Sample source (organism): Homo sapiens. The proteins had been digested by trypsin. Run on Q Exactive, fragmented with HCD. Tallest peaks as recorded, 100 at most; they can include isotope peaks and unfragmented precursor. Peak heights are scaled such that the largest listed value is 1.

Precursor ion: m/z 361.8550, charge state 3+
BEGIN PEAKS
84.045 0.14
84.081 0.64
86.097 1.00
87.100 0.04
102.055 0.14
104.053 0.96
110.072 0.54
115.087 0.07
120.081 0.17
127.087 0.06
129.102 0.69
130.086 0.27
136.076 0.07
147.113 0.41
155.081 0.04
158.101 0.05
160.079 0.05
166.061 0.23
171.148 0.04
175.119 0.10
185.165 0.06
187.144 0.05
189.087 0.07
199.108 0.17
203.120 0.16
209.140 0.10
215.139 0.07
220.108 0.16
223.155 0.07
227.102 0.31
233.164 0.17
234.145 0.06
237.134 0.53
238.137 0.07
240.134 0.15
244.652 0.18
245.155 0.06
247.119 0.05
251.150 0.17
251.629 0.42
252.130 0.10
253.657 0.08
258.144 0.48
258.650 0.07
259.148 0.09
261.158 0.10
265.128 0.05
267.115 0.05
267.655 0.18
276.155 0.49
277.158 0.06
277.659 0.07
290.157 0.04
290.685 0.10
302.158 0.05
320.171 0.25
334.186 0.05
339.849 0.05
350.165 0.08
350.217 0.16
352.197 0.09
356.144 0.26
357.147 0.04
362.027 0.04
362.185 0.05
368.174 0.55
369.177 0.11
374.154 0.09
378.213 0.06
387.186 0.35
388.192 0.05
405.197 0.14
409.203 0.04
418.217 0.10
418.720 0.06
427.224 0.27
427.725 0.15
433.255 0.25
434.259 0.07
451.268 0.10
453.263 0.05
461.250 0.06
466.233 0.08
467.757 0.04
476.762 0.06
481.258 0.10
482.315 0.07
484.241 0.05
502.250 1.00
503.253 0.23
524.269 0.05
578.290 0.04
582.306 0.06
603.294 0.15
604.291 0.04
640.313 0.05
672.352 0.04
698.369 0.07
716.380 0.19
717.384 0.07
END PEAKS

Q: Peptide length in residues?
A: 9 residues long.

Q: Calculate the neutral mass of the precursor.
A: Computed: 1082.543 Da. Method: (m/z − 1.00728) × 3.

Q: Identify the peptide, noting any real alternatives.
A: MVHLTPEEK
Chance of being right: 99%
Competing matches: none

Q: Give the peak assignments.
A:
| m/z | ion |
|---|---|
| 147.113 | y1 +K |
| 276.155 | y2 +E |
| 405.197 | y3 +E |
| 502.250 | y4 +P |
| 251.629 | y4^2+ |
| 603.294 | y5 +T |
| 716.380 | y6 +L |
| 427.224 | y7^2+ +H |
| 476.762 | y8^2+ +V |
| 368.174 | b3 +MVH |
| 481.258 | b4 +L |
| 582.306 | b5 +T |
| 129.102 | y1-H2O |
| 130.086 | y1-NH3 |
| 258.144 | y2-H2O |
| 387.186 | y3-H2O |
| 484.241 | y4-H2O |
| 698.369 | y6-H2O |
| 418.217 | y7-H2O^2+ |
| 467.757 | y8-H2O^2+ |
| 350.165 | b3-H2O |
| 203.120 | a2 |
| 453.263 | a4 |
| 187.144 | int(LT-CO) |
| 199.108 | int(TP) |
| 209.140 | int(VH-CO) |
| 215.139 | int(LT) |
| 223.155 | int(HL-CO) |
| 227.102 | int(PE) |
| 237.134 | int(VH) |
| 251.150 | int(HL) |
| 334.186 | int(HLT-H2O) |
| 350.217 | int(VHL) |
| 352.197 | int(HLT) |
| 356.144 | int(PEE) |
| 451.268 | int(VHLT) |
| 84.045 | immonium E-H2O |
| 84.081 | immonium K-NH3 |
| 86.097 | immonium L/I |
| 102.055 | immonium E |
| 104.053 | immonium M |
| 110.072 | immonium H |
| 87.100 | immonium L/I isotope |
| 238.137 | int(VH) isotope |
| 252.130 | y4^2+ isotope |
| 259.148 | y2-H2O isotope |
| 277.158 | y2 isotope |
| 357.147 | int(PEE) isotope |
| 369.177 | b3 isotope |
| 388.192 | y3-H2O isotope |
| 418.720 | y7-H2O^2+ isotope |
| 427.725 | y7^2+ isotope |
| 503.253 | y4 isotope |
| 717.384 | y6 isotope |

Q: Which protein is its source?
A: Hemoglobin subunit delta (HBD, P02042), residues 1 to 9; number of other genes with the same peptide: 1.

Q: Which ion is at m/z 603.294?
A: The ion at m/z 603.294 is y5, corresponding to the last 5 residues (TPEEK), charge 1+.

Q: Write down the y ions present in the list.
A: y1, y2, y3, y4, y5, y6, y7 and y8.

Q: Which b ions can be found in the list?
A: b3, b4 and b5.